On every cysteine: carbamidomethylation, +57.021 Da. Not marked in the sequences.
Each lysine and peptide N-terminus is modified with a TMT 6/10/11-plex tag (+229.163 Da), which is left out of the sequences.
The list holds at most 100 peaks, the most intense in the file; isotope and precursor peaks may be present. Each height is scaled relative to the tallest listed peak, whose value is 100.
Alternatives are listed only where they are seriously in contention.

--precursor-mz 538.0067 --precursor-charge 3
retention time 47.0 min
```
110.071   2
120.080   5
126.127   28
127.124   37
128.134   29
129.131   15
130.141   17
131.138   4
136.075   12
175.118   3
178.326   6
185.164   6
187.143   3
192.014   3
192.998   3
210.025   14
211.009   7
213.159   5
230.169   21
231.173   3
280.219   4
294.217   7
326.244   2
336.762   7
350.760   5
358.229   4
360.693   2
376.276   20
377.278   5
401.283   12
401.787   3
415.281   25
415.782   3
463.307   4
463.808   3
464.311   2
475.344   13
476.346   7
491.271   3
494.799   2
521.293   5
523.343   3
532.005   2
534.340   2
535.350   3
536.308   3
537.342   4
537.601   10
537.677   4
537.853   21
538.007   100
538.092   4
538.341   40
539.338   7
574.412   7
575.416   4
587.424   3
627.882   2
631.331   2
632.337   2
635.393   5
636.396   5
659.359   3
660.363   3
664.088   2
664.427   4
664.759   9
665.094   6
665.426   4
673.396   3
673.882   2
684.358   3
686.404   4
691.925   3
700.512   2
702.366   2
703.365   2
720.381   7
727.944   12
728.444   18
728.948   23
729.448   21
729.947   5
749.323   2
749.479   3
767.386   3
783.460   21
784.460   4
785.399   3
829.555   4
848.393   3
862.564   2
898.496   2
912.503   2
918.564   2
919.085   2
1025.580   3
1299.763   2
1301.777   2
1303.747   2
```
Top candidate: KIEPFYK [90%]
Modified residues: only the fixed ones
Monoisotopic mass: 1611.0005 Da
Precursor error: -1.4 ppm
Explained intensity: 53%
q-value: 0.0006
From protein: Transducin beta-like protein 3 (TBL3, Q12788)
Position in protein: 20-26
Organism: Homo sapiens
Assigned peaks:
* 376.28 = y1
* 686.40 = y3
* 783.46 = y4
* 912.50 = y5
* 1025.58 = y6
* 587.42 = b1
* 294.22 = b1²⁺
* 700.51 = b2
* 350.76 = b2²⁺
* 829.56 = b3
* 415.28 = b3²⁺
* 532.01 = precursor-H2O³⁺
* 538.01 = precursor³⁺
* 120.08 = imm F
* 136.08 = imm Y
* 230.17 = intact tag
* 126.13 = reporter
* 127.12 = reporter
* 128.13 = reporter
* 129.13 = reporter
* 130.14 = reporter
* 131.14 = reporter
* 231.17 = intact tag M+1
* 377.28 = y1 M+1
* 415.78 = b3²⁺ M+1
* 538.34 = precursor³⁺ M+1
* 784.46 = y4 M+1

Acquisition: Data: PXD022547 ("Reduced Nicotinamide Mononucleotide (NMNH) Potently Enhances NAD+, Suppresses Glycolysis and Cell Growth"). Sample species: Homo sapiens. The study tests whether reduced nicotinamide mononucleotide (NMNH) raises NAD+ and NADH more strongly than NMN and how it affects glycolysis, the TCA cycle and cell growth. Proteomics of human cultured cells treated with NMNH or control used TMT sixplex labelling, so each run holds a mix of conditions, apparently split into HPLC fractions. Conditions of this sample: material: cultured cells. Enzymatic digestion was performed using trypsin. The mass spectrometer used was Orbitrap Fusion Lumos, with HCD as the fragmentation method.